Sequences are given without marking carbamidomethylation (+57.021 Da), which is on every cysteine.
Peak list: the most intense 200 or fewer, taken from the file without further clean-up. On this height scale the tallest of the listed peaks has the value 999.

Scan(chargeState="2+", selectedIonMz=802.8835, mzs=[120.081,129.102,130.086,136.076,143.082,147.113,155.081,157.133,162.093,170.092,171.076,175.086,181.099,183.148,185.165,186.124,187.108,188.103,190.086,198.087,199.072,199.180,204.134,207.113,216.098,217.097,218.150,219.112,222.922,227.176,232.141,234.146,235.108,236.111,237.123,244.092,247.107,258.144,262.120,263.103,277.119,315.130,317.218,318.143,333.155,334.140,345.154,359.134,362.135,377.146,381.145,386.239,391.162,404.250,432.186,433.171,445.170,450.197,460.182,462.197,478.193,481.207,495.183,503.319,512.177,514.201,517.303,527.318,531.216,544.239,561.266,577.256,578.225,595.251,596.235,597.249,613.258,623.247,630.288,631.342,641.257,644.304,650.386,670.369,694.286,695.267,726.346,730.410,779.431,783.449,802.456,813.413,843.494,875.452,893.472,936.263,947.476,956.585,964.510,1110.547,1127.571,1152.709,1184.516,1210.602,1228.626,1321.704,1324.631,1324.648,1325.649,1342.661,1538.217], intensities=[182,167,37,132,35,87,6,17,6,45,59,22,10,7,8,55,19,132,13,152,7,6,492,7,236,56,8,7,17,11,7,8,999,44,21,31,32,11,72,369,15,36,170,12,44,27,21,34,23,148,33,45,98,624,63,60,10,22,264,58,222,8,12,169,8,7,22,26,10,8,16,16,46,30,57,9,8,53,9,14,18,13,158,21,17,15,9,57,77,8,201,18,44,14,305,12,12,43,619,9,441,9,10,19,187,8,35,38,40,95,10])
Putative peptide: DFNTYANEFVSLGK [99%]
Elemental formula: C73H105N17O24 | Monoisotopic mass: 1603.7518 Da | Mass error: +0.4 ppm | Backbone bonds with an ion: 12 of 13 | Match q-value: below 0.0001 | Taxon: Nitrososphaera viennensis | Residues whose order the peaks leave open: D1-F2
Peak assignments:
- 235.11: a(2)
- 404.25: y(4)
- 964.51: y(9)
- 204.13: y(2)
- 1127.57: y(10)
- 263.10: b(2)
- 893.47: y(8)
- 460.18: b(4)-H2O
- 216.10: internal NT
- 478.19: b(4)
- 1228.63: y(11)
- 120.08: imm. F
- 317.22: y(3)
- 503.32: y(5)
- 129.10: y(1)-H2O
- 650.39: y(6)
- 198.09: internal NT-H2O
- 377.15: b(3)
- 188.10: internal NT-CO
- 136.08: imm. Y
- 391.16: internal NEF
- 1342.66: y(12)
- 147.11: y(1)
- 779.43: y(7)
- 262.12: internal FN
- 462.20: internal ANEF
- 186.12: y(2)-H2O
- 623.25: b(5)-H2O
- 386.24: y(4)-H2O
- 236.11: a(2) M+1
- 1325.65: y(12)-NH3
- 1324.65: y(12)-H2O
- 130.09: y(1)-NH3
- 315.13: internal ANE
- 359.13: b(3)-H2O
- 244.09: internal NE
- 450.20: a(4)
- 1210.60: y(11)-H2O
- 187.11: y(2)-NH3
- 641.26: b(5)
- 694.29: b(6)-H2O
- 695.27: b(6)-NH3
- 277.12: internal EF
- 947.48: y(9)-NH3
- 258.14: internal SLG
- 1110.55: y(10)-NH3
- 613.26: a(5)

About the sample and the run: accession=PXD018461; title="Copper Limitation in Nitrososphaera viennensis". Sample species: Nitrososphaera viennensis EN76. Sample details: strain: EN76; material: cells; treatment: copper limitation (TETA chelator); time: 13 days; extract: TRIzol protein extract. Protein digestion was performed with trypsin. Acquired on Q Exactive Plus. Fragments with a clear isotope pattern were recalculated as singly charged ions.